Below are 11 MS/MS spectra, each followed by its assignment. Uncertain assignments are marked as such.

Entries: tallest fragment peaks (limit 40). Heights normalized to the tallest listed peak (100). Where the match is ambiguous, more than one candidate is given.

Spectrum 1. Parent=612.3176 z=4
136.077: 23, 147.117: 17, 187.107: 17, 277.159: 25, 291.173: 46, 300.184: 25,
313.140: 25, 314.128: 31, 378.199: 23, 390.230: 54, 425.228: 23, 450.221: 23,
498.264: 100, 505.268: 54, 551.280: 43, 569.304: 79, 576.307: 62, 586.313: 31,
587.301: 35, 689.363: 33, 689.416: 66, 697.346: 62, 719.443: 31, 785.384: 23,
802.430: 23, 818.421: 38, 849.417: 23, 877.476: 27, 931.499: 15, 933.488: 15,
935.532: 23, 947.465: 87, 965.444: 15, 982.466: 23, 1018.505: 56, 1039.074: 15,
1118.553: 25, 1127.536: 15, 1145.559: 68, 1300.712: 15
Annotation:
m/z 136.08: imm Y
m/z 187.11: y2-NH3
m/z 390.23: y4
m/z 498.26: b5
m/z 505.27: y5
m/z 551.28: b6-H2O
m/z 569.30: b6
m/z 576.31: y6
m/z 697.35: b7
m/z 818.42: y8
m/z 947.47: y9
m/z 965.44: b10-NH3
m/z 982.47: b10
m/z 1018.51: y10
m/z 1127.54: b11-H2O
m/z 1145.56: b11
Best hit: SPELAAQPSTYLAVAEELADVSGK
Certainty: probable
Formula: C107H172N26O39
Calculated mass: 2445.2275 Da
Mass error: +5.6 ppm
Matched intensity: 55%
Protein: Retinol dehydrogenase 13 (RDH13, Q8NBN7)
Order not shown by the fragments: S1-A5, P8-T10, L12-V14, E17-L18, V21-K24

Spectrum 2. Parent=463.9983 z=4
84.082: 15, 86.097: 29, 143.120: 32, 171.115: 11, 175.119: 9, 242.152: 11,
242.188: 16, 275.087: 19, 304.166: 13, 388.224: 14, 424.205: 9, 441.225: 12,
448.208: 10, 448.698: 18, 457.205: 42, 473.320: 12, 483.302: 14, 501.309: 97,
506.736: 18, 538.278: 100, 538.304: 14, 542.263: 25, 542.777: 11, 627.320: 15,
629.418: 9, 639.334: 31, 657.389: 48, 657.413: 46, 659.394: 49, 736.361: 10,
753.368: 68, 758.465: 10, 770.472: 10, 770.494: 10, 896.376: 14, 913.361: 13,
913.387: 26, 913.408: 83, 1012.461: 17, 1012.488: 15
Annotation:
m/z 84.08: imm K-NH3
m/z 86.10: imm L/I
m/z 143.12: int(GL-CO)
m/z 171.12: int(GL)
m/z 175.12: y1
m/z 242.15: b5-H2O(2+)
m/z 304.17: y2
m/z 388.22: b4
m/z 424.21: y3-NH3
m/z 441.23: y3
m/z 448.70: y7-NH3(2+)
m/z 457.21: y7(2+)
m/z 483.30: b5-H2O
m/z 501.31: b5
m/z 506.74: y8(2+)
m/z 538.28: y4
m/z 542.26: y9(2+)
m/z 627.32: y11(2+)
m/z 639.33: y5
m/z 657.39: b7
m/z 753.37: y6
m/z 770.47: b8
m/z 896.38: y7-NH3
m/z 913.39: y7
m/z 1012.46: y8
Best hit: KTTGLVGLAVC[Carbamidomethyl]NTPHER
Certainty: secure
Formula: C78H133N25O25S
Calculated mass: 1851.9625 Da
Mass error: +0.9 ppm
Matched intensity: 68%
Protein: NADH dehydrogenase [ubiquinone] 1 alpha subcomplex subunit 5 (NDUFA5, Q16718)
Order not shown by the fragments: K1-G4

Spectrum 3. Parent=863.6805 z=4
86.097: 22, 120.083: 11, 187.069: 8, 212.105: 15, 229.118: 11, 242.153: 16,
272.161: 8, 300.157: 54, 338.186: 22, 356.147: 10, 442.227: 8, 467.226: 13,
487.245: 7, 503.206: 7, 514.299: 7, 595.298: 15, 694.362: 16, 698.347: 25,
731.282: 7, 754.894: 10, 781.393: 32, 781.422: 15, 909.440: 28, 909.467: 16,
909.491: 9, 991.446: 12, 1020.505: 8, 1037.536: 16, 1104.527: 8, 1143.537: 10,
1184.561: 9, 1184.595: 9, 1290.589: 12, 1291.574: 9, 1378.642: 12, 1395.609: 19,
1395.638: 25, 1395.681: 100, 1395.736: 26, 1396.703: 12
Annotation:
m/z 86.10: imm L/I
m/z 120.08: imm F
m/z 187.07: b2
m/z 212.11: int(NP)
m/z 242.15: int(LQ)
m/z 272.16: a3
m/z 300.16: b3
m/z 338.19: y2
m/z 356.15: int(PEE)
m/z 467.23: y3
m/z 514.30: b5
m/z 595.30: y4
m/z 694.36: y5
m/z 698.35: y11(2+)
m/z 754.89: y12(2+)
m/z 781.39: y6
m/z 909.44: y7
m/z 1020.51: y8-NH3
m/z 1184.56: y9
m/z 1290.59: b11
m/z 1378.64: y11-NH3
m/z 1395.68: y11
Best hit: DAIITC[Carbamidomethyl]NPEEFIVEALQLPNFQQSVQEYR
Certainty: probable
Formula: C153H235N39O50S
Calculated mass: 3450.6766 Da
Mass error: +4.7 ppm
Matched intensity: 67%
Protein: Zinc phosphodiesterase ELAC protein 2 (ELAC2, Q9BQ52)
Order not shown by the fragments: D1-A2, I4-T5, C6-F11, I12-Q17, P19-N20, F21-Q22, Y28-R29

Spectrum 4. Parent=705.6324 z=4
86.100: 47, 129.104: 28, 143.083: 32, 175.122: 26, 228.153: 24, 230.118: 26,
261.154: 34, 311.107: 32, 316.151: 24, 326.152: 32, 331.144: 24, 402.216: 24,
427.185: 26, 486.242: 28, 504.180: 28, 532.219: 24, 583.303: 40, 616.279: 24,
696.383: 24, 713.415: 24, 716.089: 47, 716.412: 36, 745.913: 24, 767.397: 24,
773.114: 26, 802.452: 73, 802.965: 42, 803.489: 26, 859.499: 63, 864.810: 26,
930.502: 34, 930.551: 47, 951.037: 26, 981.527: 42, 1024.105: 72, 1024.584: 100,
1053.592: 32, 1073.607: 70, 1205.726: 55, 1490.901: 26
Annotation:
m/z 129.10: y1-H2O
m/z 143.08: b2
m/z 230.12: b3
m/z 261.15: y2
m/z 316.15: int(VES)
m/z 326.15: b4-H2O
m/z 331.14: int(C[Carbamidomethyl]GI)
m/z 504.18: b5
m/z 716.09: y18(3+)
m/z 745.91: y12(2+)
m/z 802.45: y7
m/z 802.97: y13(2+)
m/z 859.50: y14(2+)
m/z 930.55: y8
m/z 951.04: y16-NH3(2+)
m/z 1073.61: y18(2+)
m/z 1205.73: y10
Best hit: AASNC[Carbamidomethyl]GIVESILNWVKFKAQTQLNK
Certainty: probable
Formula: C125H203N35O37S
Calculated mass: 2818.4800 Da
Mass error: +7.3 ppm
Matched intensity: 46%
Protein: DNA topoisomerase 2-beta (TOP2B, Q02880)
Order not shown by the fragments: N4-C5, G6-I7, V8-I11, W14-V15, K16-F17, A19-L23, N24-K25

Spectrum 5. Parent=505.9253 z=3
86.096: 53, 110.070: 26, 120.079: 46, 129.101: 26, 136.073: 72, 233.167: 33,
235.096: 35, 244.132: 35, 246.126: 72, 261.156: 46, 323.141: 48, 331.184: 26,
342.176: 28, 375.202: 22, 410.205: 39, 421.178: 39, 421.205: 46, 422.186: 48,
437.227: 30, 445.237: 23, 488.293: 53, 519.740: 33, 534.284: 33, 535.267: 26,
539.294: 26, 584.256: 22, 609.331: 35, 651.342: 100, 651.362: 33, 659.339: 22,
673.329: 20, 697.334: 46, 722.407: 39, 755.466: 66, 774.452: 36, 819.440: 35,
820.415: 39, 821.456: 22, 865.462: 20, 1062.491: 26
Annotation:
m/z 86.10: imm L/I
m/z 120.08: imm F
m/z 129.10: y1-H2O
m/z 136.07: imm Y
m/z 233.17: a2
m/z 244.13: y2-NH3
m/z 261.16: b2
m/z 342.18: int(LNN)
m/z 375.20: y3
m/z 534.28: b4
m/z 651.34: y5
m/z 673.33: int(PAYLNN)
m/z 697.33: b5
m/z 819.44: y7
Best hit: FIC[Carbamidomethyl]IYPAYLNNK
Certainty: probable
Formula: C72H106N16O18S
Calculated mass: 1514.7592 Da
Mass error: -3.4 ppm
Matched intensity: 39%
Protein: Signal recognition particle 19 kDa protein (SRP19, P09132)
Order not shown by the fragments: F1-I2, C3-I4, P6-A7, Y8-L9, N10-K12

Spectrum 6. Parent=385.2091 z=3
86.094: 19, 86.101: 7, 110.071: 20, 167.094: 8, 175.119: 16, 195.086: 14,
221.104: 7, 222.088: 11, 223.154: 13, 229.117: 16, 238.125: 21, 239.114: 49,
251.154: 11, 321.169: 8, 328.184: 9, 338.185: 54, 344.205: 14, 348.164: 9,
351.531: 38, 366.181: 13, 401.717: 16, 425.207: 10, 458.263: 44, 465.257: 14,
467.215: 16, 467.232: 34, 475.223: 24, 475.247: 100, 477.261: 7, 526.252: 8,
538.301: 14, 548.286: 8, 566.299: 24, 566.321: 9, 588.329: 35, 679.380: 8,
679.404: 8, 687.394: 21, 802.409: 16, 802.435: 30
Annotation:
m/z 86.09: imm L/I
m/z 110.07: imm H
m/z 175.12: y1
m/z 221.10: b2-H2O
m/z 238.13: y3(2+)
m/z 239.11: b2
m/z 251.15: int(HI)
m/z 338.19: y2
m/z 344.21: y5(2+)
m/z 351.53: y8(3+)
m/z 366.18: int(HID)
m/z 401.72: y6(2+)
m/z 458.26: y7(2+)
m/z 467.23: b4
m/z 475.25: y3
m/z 538.30: a5
m/z 548.29: b5-H2O
m/z 566.30: b5
m/z 588.33: y4
m/z 679.38: b6
m/z 687.39: y5
m/z 802.41: y6
Best hit: THIDVIHYR
Certainty: secure
Formula: C52H80N16O14
Calculated mass: 1152.6040 Da
Mass error: +1.3 ppm
Matched intensity: 72%
Protein: DNA replication licensing factor MCM4 (MCM4, P33991)
Order not shown by the fragments: none

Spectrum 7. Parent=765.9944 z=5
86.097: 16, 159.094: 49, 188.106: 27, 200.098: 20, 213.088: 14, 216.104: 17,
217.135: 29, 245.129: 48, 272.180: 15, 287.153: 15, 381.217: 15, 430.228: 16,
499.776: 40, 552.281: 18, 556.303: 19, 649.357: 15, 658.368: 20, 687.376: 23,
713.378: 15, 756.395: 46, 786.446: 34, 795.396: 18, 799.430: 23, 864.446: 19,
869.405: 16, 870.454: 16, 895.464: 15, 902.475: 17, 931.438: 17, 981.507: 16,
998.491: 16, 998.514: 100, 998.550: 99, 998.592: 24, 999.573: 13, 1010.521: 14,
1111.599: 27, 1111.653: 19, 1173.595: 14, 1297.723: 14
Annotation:
m/z 86.10: imm L/I
m/z 159.09: imm W
m/z 188.11: a2
m/z 213.09: int(PD)
m/z 245.13: int(PF)
m/z 430.23: y4
m/z 499.78: y9(2+)
m/z 556.30: y10(2+)
m/z 649.36: y11(2+)
m/z 687.38: y6
m/z 713.38: y12(2+)
m/z 786.45: y7
m/z 799.43: y14(2+)
m/z 981.51: y9-NH3
m/z 998.51: y9
m/z 1111.60: y10
Best hit: NTPFLYDLVMTHALEWPSLTAQWLPDVTRPEGK
Certainty: probable
Formula: C177H265N43O50S
Calculated mass: 3824.9236 Da
Mass error: +3.1 ppm
Matched intensity: 48%
Protein: Histone-binding protein RBBP4 (RBBP4, Q09028)
Order not shown by the fragments: N1-L19, T20-A21, P25-D26, T28-R29, P30-K33

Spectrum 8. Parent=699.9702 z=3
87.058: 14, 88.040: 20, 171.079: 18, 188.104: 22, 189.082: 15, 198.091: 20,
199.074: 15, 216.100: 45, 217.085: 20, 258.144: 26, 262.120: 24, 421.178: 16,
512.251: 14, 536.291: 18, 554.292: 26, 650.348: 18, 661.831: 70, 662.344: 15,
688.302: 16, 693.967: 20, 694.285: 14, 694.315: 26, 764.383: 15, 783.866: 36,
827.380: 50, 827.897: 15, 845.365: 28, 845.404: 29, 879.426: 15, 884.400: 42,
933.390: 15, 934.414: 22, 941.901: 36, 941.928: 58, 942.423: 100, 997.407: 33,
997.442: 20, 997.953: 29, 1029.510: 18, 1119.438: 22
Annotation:
m/z 88.04: imm D
m/z 188.10: a2
m/z 198.09: b2-H2O
m/z 199.07: b2-NH3
m/z 216.10: b2
m/z 217.09: int(TD)
m/z 258.14: y2-H2O
m/z 262.12: int(NF)
m/z 650.35: y5
m/z 661.83: y11(2+)
m/z 693.97: prec-H2O(3+)
m/z 694.29: prec-NH3(3+)
m/z 764.38: y6
m/z 783.87: y13(2+)
m/z 827.38: y14(2+)
m/z 879.43: y7
m/z 884.40: y15(2+)
m/z 933.39: y16-NH3(2+)
m/z 941.90: y16(2+)
Best hit: NTDNSEDSRAEDNFNLEK
Certainty: probable
Formula: C83H128N26O38
Calculated mass: 2096.8883 Da
Mass error: +0.2 ppm
Matched intensity: 49%
Protein: Protein polybromo-1 (PBRM1, Q86U86)
Order not shown by the fragments: N1-T2, E6-D7, S8-E11, F14-K18

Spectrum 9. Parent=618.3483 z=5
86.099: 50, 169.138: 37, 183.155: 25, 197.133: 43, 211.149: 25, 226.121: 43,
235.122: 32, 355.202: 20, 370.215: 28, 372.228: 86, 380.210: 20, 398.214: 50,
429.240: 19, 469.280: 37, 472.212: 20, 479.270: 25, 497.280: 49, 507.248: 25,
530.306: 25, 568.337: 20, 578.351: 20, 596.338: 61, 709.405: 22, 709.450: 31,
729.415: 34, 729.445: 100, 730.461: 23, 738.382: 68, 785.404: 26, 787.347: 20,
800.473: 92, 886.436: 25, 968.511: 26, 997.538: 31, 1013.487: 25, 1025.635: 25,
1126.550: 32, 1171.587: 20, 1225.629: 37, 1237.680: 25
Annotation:
m/z 86.10: imm L/I
m/z 355.20: y3-NH3
m/z 372.23: y3
m/z 398.21: b5
m/z 469.28: a6
m/z 479.27: b6-H2O
m/z 497.28: b6
m/z 596.34: b7
m/z 729.42: y6
m/z 800.47: y7
m/z 1237.68: y22-H2O(2+)
Best hit: SGGPVVVLVQLEREEEVTGPVIAPLFPQK
Certainty: uncertain

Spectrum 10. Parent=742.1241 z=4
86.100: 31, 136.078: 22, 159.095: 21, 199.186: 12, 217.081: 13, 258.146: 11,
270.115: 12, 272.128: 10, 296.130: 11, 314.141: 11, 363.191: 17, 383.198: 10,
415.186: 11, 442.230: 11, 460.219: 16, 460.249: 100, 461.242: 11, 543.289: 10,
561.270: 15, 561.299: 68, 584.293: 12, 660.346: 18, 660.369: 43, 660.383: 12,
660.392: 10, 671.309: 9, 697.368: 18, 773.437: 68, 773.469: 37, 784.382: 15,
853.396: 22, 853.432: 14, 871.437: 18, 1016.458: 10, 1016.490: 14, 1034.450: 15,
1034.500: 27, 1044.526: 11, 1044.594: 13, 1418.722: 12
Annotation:
m/z 136.08: imm Y
m/z 217.08: int(SE)
m/z 258.15: y2-H2O
m/z 363.19: y3
m/z 415.19: int(TPSE)
m/z 442.23: y4-H2O
m/z 460.25: y4
m/z 561.30: y5
m/z 660.35: y6
m/z 773.44: y7
m/z 784.38: b8
m/z 853.40: b9-H2O
m/z 1016.46: b10-H2O
m/z 1418.72: y13
Best hit: ILGQEGDASYLASEISTWDGVIVTPSEK
Certainty: probable
Formula: C131H205N31O47
Calculated mass: 2964.4604 Da
Mass error: +2.3 ppm
Matched intensity: 48%
Protein: Interleukin enhancer-binding factor 2 (ILF2, Q12905)
Order not shown by the fragments: I1-A8, S9-I15, S16-V21, S26-K28

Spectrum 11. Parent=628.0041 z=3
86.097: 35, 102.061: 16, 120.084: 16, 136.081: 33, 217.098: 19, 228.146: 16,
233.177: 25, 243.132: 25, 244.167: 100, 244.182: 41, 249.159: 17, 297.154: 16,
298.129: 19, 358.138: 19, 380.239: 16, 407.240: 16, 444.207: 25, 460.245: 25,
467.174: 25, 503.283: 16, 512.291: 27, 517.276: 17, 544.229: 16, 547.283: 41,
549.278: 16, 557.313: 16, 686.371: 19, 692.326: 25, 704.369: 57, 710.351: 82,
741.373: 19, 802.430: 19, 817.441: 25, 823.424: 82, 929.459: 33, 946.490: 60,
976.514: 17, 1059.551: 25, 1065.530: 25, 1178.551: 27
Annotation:
m/z 86.10: imm L/I
m/z 244.17: y2
m/z 444.21: b4
m/z 460.25: y4
m/z 692.33: y6-H2O
m/z 704.37: b6
m/z 817.44: b7
m/z 823.42: y7
m/z 929.46: b8-NH3
m/z 946.49: b8
m/z 1065.53: y9
Best hit: LTDNIFLEILYSTDPK
Certainty: probable
Formula: C87H136N18O28
Calculated mass: 1880.9771 Da
Mass error: +7.1 ppm
Matched intensity: 42%
Protein: Deoxynucleoside triphosphate triphosphohydrolase SAMHD1 (SAMHD1, Q9Y3Z3)
Order not shown by the fragments: L1-N4, I5-F6, L10-S12, T13-D14, P15-K16

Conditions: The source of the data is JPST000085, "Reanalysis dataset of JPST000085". The sample was prepared from Homo sapiens. Proteins were cut into peptides with trypsin. The instrument in this experiment was TripleTOF 5600.